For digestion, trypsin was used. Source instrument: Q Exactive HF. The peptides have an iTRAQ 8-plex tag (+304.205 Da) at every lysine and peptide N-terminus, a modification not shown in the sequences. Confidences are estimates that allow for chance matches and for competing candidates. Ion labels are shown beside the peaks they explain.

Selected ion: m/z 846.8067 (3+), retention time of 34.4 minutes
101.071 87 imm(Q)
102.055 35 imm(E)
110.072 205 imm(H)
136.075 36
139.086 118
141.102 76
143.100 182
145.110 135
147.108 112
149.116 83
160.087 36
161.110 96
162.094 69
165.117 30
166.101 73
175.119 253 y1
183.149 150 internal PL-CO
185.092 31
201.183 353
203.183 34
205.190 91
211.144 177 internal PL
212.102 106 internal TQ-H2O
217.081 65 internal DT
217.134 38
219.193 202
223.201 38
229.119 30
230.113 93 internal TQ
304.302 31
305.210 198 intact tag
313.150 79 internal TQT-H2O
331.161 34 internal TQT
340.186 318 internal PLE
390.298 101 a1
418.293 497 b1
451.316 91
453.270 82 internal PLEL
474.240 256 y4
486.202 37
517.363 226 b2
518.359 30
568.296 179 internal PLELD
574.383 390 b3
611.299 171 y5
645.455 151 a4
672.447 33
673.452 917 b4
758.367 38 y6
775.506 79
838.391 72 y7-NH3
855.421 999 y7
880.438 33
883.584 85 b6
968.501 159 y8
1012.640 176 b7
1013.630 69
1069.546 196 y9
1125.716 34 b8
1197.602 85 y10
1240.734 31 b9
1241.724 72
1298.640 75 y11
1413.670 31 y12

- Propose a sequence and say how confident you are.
  IVGVPLELDTQTLPFHGNQR, almost certain